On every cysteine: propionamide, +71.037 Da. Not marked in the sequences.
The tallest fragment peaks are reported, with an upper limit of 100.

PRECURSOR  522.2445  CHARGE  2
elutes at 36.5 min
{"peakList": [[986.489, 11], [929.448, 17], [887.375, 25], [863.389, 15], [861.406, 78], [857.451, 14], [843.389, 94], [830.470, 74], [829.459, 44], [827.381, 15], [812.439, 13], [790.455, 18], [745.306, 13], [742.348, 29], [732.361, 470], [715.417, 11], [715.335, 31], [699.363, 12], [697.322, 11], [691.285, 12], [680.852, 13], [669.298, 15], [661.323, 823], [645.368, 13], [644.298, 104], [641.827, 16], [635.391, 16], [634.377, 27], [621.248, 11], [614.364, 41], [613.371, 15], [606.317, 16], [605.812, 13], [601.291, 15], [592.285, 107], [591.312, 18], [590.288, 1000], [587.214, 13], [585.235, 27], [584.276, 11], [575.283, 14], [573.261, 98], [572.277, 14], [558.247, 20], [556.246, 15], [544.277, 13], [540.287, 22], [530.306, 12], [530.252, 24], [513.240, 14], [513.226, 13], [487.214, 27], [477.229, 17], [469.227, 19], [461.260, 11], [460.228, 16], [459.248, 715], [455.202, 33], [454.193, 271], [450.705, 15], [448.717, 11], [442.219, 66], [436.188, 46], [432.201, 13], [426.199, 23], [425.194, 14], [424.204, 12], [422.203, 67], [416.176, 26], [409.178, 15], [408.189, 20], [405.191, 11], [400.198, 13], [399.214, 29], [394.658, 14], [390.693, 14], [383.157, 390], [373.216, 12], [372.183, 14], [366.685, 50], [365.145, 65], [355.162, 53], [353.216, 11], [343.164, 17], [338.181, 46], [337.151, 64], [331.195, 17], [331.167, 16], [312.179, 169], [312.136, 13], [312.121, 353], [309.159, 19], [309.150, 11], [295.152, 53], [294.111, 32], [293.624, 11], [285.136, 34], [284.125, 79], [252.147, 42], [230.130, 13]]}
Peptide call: (-18.01)-EAEAAMFHR [75%]
Labelled peaks:
284.125,a3
285.136,FH internal
294.111,b3-18
295.152,y2-17
312.121,b3
312.179,y2
331.167,y5^2
343.164,AEAA internal
355.162,a4
365.145,b4-18
366.685,y6^2
383.157,b4
416.176,MFH internal
422.203,y7-18^2
426.199,a5
436.188,b5-18
442.219,y3-17
454.193,b5
459.248,y3
487.214,AMFH internal
513.240,prec-18^2
572.277,y4-18
573.261,y4-17
585.235,b6
590.288,y4
644.298,y5-17
661.323,y5
715.335,y6-17
732.361,y6
843.389,y7-18
861.406,y7

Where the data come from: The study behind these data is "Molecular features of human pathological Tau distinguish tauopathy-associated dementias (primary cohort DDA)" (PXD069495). Sample species: Homo sapiens. Conditions of this sample: material: cerebral cortex; clinical group: chronic traumatic encephalopathy; extract: sarkosyl-insoluble fraction. The sample was digested using trypsin. The instrument in this experiment was timsTOF Pro.